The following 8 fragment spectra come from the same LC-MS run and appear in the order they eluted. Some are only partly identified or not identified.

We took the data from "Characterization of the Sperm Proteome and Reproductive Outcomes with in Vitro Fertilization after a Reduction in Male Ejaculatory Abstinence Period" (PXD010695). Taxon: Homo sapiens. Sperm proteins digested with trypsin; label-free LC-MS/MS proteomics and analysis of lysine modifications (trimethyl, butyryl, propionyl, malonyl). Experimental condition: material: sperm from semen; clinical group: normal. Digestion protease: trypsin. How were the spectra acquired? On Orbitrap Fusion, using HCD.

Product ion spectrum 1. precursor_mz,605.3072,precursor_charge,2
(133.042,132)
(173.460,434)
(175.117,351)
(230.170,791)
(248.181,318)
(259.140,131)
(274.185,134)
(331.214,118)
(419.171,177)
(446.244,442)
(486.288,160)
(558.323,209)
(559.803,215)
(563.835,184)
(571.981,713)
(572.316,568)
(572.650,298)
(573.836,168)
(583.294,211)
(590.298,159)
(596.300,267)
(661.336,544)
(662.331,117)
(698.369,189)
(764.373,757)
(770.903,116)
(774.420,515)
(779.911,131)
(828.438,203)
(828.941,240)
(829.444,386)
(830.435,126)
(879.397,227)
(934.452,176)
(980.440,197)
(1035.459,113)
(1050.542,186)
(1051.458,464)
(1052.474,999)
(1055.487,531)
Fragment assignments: 175.12 y1 +R, 764.37 y7, 879.40 y8 +N(deam), 331.21 b1 +(tmt)-T, 446.24 b2 +N(deam), 590.30 b4 +GS, 661.34 b5 +A, 774.42 b6 +L, 934.45 b7 +C(cam), 259.14 y2-NH3, 419.17 y3-NH3, 596.30 precursor-H2O++, 133.04 immonium C(cam), 230.17 cleaved tag
Top hit: (tmt)-TN(deam)GSALC(cam)TR
ID confidence: secure
Modified residues: a TMT 6/10/11-plex tag on the N-terminus, deamidation on N2 and carbamidomethylation on C7; Chemical formula: C45[13C]4H85N14[15N]O18S; Calculated monoisotopic mass: 1208.6022 Da; Source protein: Protein flightless-1 homolog (FLII, Q13045); Taxon: Homo sapiens; Precursor neutral mass: 1208.600 Da; Order taken from the database: G3-S4

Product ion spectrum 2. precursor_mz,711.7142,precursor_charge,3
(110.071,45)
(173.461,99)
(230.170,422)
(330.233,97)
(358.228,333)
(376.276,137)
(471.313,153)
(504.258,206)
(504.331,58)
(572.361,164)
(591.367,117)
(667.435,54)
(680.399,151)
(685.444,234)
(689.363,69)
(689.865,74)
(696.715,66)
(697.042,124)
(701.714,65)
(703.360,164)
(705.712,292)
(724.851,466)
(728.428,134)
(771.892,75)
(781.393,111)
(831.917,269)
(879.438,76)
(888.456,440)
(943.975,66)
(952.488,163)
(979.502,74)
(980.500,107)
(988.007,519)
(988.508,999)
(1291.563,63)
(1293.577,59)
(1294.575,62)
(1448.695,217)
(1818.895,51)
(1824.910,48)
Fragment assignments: 376.28 y1 +K(tmt), 504.33 y2 +Q, 591.37 y3 +S, 728.43 y4 +H, 504.26 y6++ +QE(na), 1448.70 y10, 724.85 y10++, 781.39 y11++ +I, 831.92 y12++ +T, 888.46 y13++ +I, 358.23 b1 +(tmt)-Q, 471.31 b2 +I, 572.36 b3 +T, 685.44 b4 +I, 771.89 b11++, 667.44 b4-H2O, 330.23 a1, 705.71 precursor-H2O+++, 110.07 immonium H, 230.17 cleaved tag
Top hit: (tmt)-QITIPSQEQEHSQK(tmt) + a sodium ion in place of a proton (+21.982 Da) (site open)
ID confidence: probable
Source protein: Semenogelin-1 (SEMG1, P04279); Taxon: Homo sapiens; Precursor neutral mass: 2132.121 Da

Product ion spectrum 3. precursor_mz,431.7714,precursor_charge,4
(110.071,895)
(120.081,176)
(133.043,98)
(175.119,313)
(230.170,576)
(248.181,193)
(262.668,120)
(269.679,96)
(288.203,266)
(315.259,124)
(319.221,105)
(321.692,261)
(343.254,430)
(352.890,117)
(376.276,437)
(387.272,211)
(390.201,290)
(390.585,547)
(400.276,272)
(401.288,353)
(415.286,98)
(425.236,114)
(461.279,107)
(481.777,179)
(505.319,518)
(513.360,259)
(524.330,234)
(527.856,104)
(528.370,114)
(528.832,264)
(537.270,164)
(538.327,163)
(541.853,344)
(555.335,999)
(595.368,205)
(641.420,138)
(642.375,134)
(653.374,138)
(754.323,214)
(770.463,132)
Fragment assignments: 376.28 y1 +K(tmt), 505.32 y2 +E, 642.38 y3 +H, 321.69 y3++, 528.83 y5++ +GK(tmt), 352.89 y5+++, 390.59 y6+++ +L, 461.28 y8+++ +PN(deam), 343.25 b1 +(tmt)-L, 555.34 b3 +PN(deam), 541.85 b6++ +LGK(tmt), 315.26 a1, 415.29 int(GK(tmt)), 528.37 int(LGK(tmt)), 110.07 immonium H, 230.17 cleaved tag
Top hit: (tmt)-LPN(deam)LGK(tmt)HEK(tmt)
ID confidence: secure
Modified residues: a TMT 6/10/11-plex tag on the N-terminus, deamidation on N3, a TMT 6/10/11-plex tag on K6 and a TMT 6/10/11-plex tag on K9; Chemical formula: C70[13C]12H137N16[15N]3O20; Calculated monoisotopic mass: 1723.0601 Da; Source protein: Creatine kinase B-type (CKB, P12277); Taxon: Homo sapiens; Precursor neutral mass: 1723.056 Da; Order taken from the database: P2-N3, G5-K6

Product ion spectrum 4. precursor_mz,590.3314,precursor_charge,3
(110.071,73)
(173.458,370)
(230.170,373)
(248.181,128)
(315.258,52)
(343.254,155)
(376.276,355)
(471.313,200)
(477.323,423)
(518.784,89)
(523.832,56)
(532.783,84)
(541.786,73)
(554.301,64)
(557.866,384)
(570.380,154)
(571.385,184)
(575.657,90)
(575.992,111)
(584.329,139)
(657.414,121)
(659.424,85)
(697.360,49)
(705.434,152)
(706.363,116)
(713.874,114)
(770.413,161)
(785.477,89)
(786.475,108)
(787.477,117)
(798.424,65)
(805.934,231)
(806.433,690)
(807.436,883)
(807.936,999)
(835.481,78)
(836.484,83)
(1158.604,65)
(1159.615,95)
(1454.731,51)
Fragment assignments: 376.28 y1 +K(tmt), 477.32 y2 +T, 705.43 y4 +DI, 713.87 y10++, 343.25 b1 +(tmt)-L, 471.31 b2 +Q, 570.38 b3 +V, 657.41 b4 +S, 785.48 b5 +Q, 315.26 a1, 584.33 precursor-H2O+++, 230.17 cleaved tag
Top hit: (tmt)-LQVSQQEDITK(tmt) and a sodium ion in place of a proton (+21.982 Da), position not fixed by the fragments
ID confidence: probable
Source protein: Inositol monophosphatase 1 (IMPA1, P29218); Taxon: Homo sapiens; Precursor neutral mass: 1767.972 Da

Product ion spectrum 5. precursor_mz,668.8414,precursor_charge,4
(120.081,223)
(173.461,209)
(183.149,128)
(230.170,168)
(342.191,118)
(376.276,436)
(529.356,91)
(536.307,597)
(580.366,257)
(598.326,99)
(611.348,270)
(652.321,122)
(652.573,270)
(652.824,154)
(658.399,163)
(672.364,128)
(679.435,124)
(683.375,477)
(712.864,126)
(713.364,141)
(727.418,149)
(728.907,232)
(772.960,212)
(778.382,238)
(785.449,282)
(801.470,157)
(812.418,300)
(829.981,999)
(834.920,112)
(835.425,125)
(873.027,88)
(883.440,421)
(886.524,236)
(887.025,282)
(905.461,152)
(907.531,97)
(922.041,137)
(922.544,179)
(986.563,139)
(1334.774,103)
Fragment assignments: 598.33 y7++, 712.86 y9++ +ND, 778.38 y10++ +M, 834.92 y11++ +L, 883.44 y12++ +P, 529.36 b3 +(tmt)-VLS, 658.40 b4 +E, 905.46 b6 +C(cam)S, 120.08 immonium F, 230.17 cleaved tag, 713.36 y9++ M+1, 835.43 y11++ M+1
Top hit: (tmt)-VLSEC(cam)SPLMNDIFNK(tmt)EC(cam)R at M+2
ID confidence: probable
Modified residues: a TMT 6/10/11-plex tag on the N-terminus, carbamidomethylation on C5, a TMT 6/10/11-plex tag on K15 and carbamidomethylation on C17; Chemical formula: C108[13C]8H190N28[15N]2O35S3; Calculated monoisotopic mass: 2669.3381 Da; Source protein: Coatomer subunit beta (COPB1, P53618); Taxon: Homo sapiens; Precursor neutral mass: 2671.336 Da (M+2 peak); Order taken from the database: V1-S3, C5-S6, N10-D11, I12-R18

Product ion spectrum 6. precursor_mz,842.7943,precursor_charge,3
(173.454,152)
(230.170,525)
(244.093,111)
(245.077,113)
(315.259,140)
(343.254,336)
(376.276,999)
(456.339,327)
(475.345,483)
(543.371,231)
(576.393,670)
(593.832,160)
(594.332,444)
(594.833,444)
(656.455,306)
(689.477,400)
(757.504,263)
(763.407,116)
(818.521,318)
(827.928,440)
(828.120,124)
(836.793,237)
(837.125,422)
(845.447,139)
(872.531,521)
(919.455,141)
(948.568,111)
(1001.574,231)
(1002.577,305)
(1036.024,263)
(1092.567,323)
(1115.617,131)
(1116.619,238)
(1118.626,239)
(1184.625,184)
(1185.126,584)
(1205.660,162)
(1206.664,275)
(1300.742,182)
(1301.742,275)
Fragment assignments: none made
Top hit: no reliable match
Precursor neutral mass: 2525.361 Da

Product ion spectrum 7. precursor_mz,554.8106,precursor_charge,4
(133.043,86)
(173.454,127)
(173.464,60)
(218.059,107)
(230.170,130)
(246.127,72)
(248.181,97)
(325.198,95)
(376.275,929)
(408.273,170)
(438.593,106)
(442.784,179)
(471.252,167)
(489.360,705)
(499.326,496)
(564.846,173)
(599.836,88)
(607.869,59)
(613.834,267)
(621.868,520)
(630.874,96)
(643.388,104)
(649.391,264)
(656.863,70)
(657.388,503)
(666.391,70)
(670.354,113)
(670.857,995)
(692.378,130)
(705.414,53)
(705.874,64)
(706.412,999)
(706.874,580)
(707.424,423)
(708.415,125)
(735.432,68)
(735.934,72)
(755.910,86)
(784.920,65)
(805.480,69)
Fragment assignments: 376.28 y1 +K(tmt), 489.36 y2 +L, 649.39 y3 +C(cam), 325.20 y3++, 706.41 y4 +G, 805.48 y5 +V, 408.27 b3++ +(tmt)-K(tmt)ID, 613.83 b6++ +S(ph)LM, 670.86 b7++ +N, 755.91 b9++ +AV, 442.78 b4-H3PO4++, 499.33 b5-H3PO4++, 564.85 b6-H3PO4++, 621.87 b7-H3PO4++, 657.39 b8-H3PO4++, 735.43 b10-H3PO4++, 218.06 int(GC(cam)), 133.04 immonium C(cam), 230.17 cleaved tag, 735.93 b10-H3PO4++ M+1
Top hit: (tmt)-K(tmt)IDS(ph)LMNAVGC(cam)LK(tmt)
ID confidence: secure
Modified residues: a TMT 6/10/11-plex tag on the N-terminus, a TMT 6/10/11-plex tag on K1, phosphorylation on S4, carbamidomethylation on C11 and a TMT 6/10/11-plex tag on K13; Chemical formula: C85[13C]12H170N20[15N]3O28PS2; Calculated monoisotopic mass: 2215.2078 Da; Source protein: Outer dense fiber protein 2 (ODF2, Q5BJF6); Taxon: Homo sapiens; Precursor neutral mass: 2215.213 Da; Order taken from the database: K1-D3, S4-M6

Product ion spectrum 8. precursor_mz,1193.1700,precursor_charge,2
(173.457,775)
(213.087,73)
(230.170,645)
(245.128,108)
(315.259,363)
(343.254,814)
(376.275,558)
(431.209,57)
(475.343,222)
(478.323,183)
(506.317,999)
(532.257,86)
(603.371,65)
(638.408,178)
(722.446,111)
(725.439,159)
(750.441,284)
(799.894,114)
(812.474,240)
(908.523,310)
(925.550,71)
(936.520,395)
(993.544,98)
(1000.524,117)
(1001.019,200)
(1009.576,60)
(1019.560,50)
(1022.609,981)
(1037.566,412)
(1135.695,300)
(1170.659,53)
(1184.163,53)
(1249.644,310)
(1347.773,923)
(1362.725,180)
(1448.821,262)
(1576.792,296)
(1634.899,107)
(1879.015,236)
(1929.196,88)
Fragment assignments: 376.28 y1 +K(tmt), 475.34 y2 +V, 638.41 y3 +Y, 725.44 y4 +S, 812.47 y5 +S, 925.55 y6 +L, 1022.61 y7 +P, 1135.70 y8 +I, 1347.77 y10 +PD, 1448.82 y11 +T, 1634.90 y12 +W, 1879.02 y14 +PF, 343.25 b1 +(tmt)-I, 506.32 b2 +Y, 603.37 b3 +P, 750.44 b4 +F, 936.52 b5 +W, 1037.57 b6 +T, 1249.64 b8 +PD, 1362.73 b9 +I, 908.52 y6-NH3, 1019.56 b6-H2O, 315.26 a1, 478.32 a2, 722.45 a4, 1009.58 a6, 1184.16 precursor-NH3++, 213.09 int(PD), 245.13 int(PF), 431.21 int(PFW), 532.26 int(PFWT), 230.17 cleaved tag
Top hit: (tmt)-IYPFWTPDIPLSSYVK(tmt) at M+1
ID confidence: secure
Modified residues: a TMT 6/10/11-plex tag on the N-terminus and a TMT 6/10/11-plex tag on K16; Chemical formula: C112[13C]8H176N20[15N]2O28; Calculated monoisotopic mass: 2383.3234 Da; Source protein: Tetratricopeptide repeat protein 38 (TTC38, Q5R3I4); Taxon: Homo sapiens; Precursor neutral mass: 2384.325 Da (M+1 peak); Order taken from the database: P7-D8